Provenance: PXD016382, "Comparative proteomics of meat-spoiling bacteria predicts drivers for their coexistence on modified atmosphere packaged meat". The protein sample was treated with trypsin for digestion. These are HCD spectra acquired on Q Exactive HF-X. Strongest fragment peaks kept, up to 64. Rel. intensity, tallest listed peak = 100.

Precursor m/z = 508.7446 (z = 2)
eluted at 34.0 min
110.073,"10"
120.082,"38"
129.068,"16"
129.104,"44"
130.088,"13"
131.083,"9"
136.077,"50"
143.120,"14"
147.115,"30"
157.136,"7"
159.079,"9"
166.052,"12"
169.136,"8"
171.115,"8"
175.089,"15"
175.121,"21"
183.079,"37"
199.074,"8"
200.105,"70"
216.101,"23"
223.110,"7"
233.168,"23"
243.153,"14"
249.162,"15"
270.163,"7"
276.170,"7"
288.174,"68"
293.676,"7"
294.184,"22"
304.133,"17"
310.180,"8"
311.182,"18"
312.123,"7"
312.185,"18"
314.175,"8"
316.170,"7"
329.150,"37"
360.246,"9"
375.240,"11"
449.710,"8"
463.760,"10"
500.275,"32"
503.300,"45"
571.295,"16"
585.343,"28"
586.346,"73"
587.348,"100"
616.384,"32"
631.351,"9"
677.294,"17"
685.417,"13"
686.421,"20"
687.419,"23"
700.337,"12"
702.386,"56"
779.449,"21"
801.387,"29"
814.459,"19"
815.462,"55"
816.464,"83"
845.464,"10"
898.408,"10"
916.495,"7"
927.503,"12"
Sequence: TNTENYFK
Reliability: 99%
Calculated mass: 1015.4611 Da; Intensity explained: 20%; Measured neutral mass: 1015.475 Da; Residues whose order the peaks leave open: T1-N2, N5-Y6
Annotated peaks:
ion	m/z
y1 +K	147.115
y2 +F	294.184
y4 +NY	571.295
y5 +E	700.337
y6 +T	801.387
b2 +TN	216.101
y1-H2O	129.104
y1-NH3	130.088
y7-NH3	898.408
y7-NH3++	449.710
b2-NH3	199.074
immonium F	120.082
immonium Y	136.077